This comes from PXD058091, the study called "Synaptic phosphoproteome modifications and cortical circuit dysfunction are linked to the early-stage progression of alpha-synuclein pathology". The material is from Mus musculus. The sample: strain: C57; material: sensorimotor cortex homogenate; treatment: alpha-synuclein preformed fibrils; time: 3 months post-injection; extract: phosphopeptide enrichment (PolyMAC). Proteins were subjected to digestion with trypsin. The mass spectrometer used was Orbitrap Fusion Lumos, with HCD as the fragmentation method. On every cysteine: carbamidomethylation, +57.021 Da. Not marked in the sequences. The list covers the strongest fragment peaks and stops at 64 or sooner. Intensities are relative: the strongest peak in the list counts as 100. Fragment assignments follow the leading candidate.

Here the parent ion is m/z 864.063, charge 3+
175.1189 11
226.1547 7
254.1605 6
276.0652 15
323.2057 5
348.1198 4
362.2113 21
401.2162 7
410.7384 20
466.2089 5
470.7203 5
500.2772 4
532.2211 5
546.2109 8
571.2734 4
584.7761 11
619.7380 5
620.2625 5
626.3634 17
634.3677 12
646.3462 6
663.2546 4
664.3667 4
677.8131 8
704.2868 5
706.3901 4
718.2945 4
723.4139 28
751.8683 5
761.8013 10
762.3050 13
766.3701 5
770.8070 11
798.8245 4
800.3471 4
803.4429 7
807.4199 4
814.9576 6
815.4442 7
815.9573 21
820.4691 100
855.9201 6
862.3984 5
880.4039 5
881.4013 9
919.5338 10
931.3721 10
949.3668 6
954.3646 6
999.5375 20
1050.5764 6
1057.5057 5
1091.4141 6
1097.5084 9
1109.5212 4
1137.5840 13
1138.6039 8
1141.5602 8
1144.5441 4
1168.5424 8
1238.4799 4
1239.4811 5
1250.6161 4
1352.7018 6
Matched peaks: 175.1189 -> y1 | 401.2162 -> y3 | 626.3634 -> y5 | 723.4139 -> y6 | 362.2113 -> y6^2 | 820.4691 -> y7 | 410.7384 -> y7^2 | 919.5338 -> y8 | 1050.5764 -> y9 | 1352.7018 -> y12 | 276.0652 -> b2 | 954.3646 -> b7 | 1091.4141 -> b8 | 546.2109 -> b8^2 | 1238.4799 -> b9 | 619.7380 -> b9^2 | 663.2546 -> b10^2 | 770.8070 -> b12^2 | 706.3901 -> y6-NH3 | 803.4429 -> y7-NH3 | 761.8013 -> b12-H2O^2 | 226.1547 -> internal-PK | 323.2057 -> internal-PPK | 762.3050 -> b12-H2O^2+i | 1239.4811 -> b9+i
What it could be:
1. DCYKEEEHFSQSMVPPPKPER	0.99
Molecular formula: C112H168N30O37S2 | Monoisotopic mass: 2589.1628 Da | Bonds covered: 12 of 20 | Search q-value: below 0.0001 | Protein: Rho GTPase-activating protein 32 (Arhgap32, Q811P8) | Organism: Mus musculus | Stretches of unproven order: D1-C2, Y3-E7, Q11-S12, P17-K18, P19-E20